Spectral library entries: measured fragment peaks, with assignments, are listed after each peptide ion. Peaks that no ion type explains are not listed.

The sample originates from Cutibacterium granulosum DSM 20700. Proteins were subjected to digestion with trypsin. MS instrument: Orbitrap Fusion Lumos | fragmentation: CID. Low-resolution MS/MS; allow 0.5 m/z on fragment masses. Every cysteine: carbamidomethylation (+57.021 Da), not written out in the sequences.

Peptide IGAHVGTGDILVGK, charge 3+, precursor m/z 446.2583
(171.07, 0.028) <b2+>
(186.15, 0.040) <y2-H2O+>
(204.13, 0.111) <y2+>
(303.20, 0.326) <y3+>
(318.78, 0.033) <b7++>
(379.20, 0.100) <b4+>
(401.71, 0.026) <y8++>
(404.85, 0.156) <b9++>
(416.31, 0.657) <y4+>
(417.29, 0.126) <y4+ iso1>
(430.14, 0.086) <y9++>
(440.33, 0.446) <parent-H2O+++>
(461.42, 0.097) <b10++>
(517.84, 0.115) <b11++>
(529.44, 0.180) <y5+>
(530.45, 0.039) <y5+ iso1>
(535.32, 0.025) <b6+>
(548.52, 0.021) <y11++>
(584.09, 0.175) <y12++>
(612.53, 1.000) <y13++>
(636.41, 0.053) <b7+>
(637.33, 0.025) <b7+ iso1>
(644.42, 0.098) <y6+>
(645.46, 0.020) <y6+ iso1>
(693.42, 0.039) <b8+>
(701.53, 0.106) <y7+>
(702.47, 0.035) <y7+ iso1>
(802.55, 0.026) <y8+>
(808.56, 0.227) <b9+>
(809.53, 0.047) <b9+ iso1>
(859.55, 0.099) <y9+>
(860.58, 0.021) <y9+ iso1>
(903.49, 0.032) <b10-H2O+>
(921.48, 0.080) <b10+>
(922.53, 0.035) <b10+ iso1>
(958.52, 0.022) <y10+>
Reliability: confident, 99%

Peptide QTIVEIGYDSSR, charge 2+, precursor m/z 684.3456
(349.19, 0.130) <y3+>
(425.21, 0.099) <b4-NH3+>
(464.17, 0.044) <y4+>
(554.34, 0.114) <b5-NH3+>
(571.33, 0.134) <b5+>
(627.28, 0.065) <y5+>
(666.38, 0.098) <b6-H2O+>
(667.31, 0.198) <y6-NH3+ or b6-NH3+>
(675.51, 1.000) <parent-H2O++>
(797.40, 0.103) <y7+>
(926.44, 0.145) <y8+>
(1025.58, 0.102) <y9+>
(1026.67, 0.080) <y9+ iso1>
Reliability: confident, 99%